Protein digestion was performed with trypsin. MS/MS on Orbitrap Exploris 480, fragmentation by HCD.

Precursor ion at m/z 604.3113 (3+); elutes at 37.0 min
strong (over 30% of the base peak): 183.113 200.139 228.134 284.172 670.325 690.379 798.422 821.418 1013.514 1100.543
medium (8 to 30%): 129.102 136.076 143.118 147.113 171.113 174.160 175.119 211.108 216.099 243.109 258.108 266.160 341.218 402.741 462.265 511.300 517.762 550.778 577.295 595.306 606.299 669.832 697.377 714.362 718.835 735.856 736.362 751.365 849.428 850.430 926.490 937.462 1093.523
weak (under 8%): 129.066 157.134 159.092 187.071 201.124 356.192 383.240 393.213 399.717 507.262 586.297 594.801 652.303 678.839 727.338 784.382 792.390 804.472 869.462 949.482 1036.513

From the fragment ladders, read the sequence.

The precursor ion at m/z 604.3113 carries charge 3+, so its neutral mass is 1809.912 Da.

From a start of water plus a proton (19.018), the y ions read from the C-terminal end:
y1 147.113: +128.095 = K
y2 284.172: +137.059 = H
y3 383.240: +99.068 = V
y4 511.300: +128.060 = Q
y5 697.377: +186.077 = W
y7 869.462: +172.085 = a gap that may be A + T (this step gives no order)
y8 926.490: +57.028 = G
y10 1100.543: +174.053 = a gap that may be A + C, or S + S (this step gives no order)
Beyond the last y ion, up to the whole peptide (MH+): 710.38 = an open gap

b series, reading in from the N-terminus, initial value a proton (1.007):
b2 228.134: +227.127 = a gap that may be A + R, or L/I + N, or Q + V (this step gives no order)
b3 341.218: +113.084 = L/I
b(n) 798.422: +457.204 = an open gap
b(n) 1013.514: +215.092 = a gap that may be N + T, or Q + S (this step gives no order)

b 341.218 plus y 1100.543 differs from the neutral mass plus two protons by 370.17 = an open gap
b 798.422 plus y 1100.543 differs from the neutral mass plus two protons by 87.04 = S
b 798.422 plus y 926.490 differs from the neutral mass plus two protons by 87.01 = S
b 1013.514 plus y 869.462 differs from the neutral mass plus two protons by 71.05 = A
b 1013.514 plus y 697.377 differs from the neutral mass plus two protons by 101.04 = T

Combined: [227.127]L[370.17]SSGATWQVHK. These steps give only the mass of each gap. Mass does not tell L from I, so L stands for either.

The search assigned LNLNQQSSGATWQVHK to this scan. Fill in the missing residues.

- LN: calculated 227.127, observed 227.127
- NQQ: calculated 370.160, observed 370.17
Its calculated mass is 1809.912 Da, and the precursor gives 1809.912.

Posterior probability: 0.99
Peaks accounted for: int(GA) = 129.066 | y1-H2O = 129.102 | y1 = 147.113 | imm. W = 159.092 | a2 = 200.139 | b2-NH3 = 211.108 | int(QS) = 216.099 | b2 = 228.134 | int(NQ) = 243.109 | y2-H2O = 266.160 | y2 = 284.172 | b3 = 341.218 | int(LNQ) = 356.192 | y3 = 383.240 | y6²⁺ = 399.717 | y9²⁺ = 507.262 | y4 = 511.300 | y10²⁺ = 550.778 | y11-NH3²⁺ = 606.299 | y12-H2O²⁺ = 669.832 | y12-NH3²⁺ = 670.325 | y12²⁺ = 678.839 | y5 = 697.377 | y13-NH3²⁺ = 727.338 | y13²⁺ = 735.856 | y13²⁺+i = 736.362 | y14²⁺ = 792.390 | b7 = 798.422 | y15²⁺ = 849.428 | y7 = 869.462 | y8 = 926.490 | b10 = 1013.514 | y10 = 1100.543
Probably co-isolated: LGSQMIDSSIR [z=2] - b2 = 171.113 | y1 = 175.119 | y4 = 462.265 | y5 = 577.295 | y6 = 690.379 | y7 = 821.418 | y8 = 949.482 | y9 = 1036.513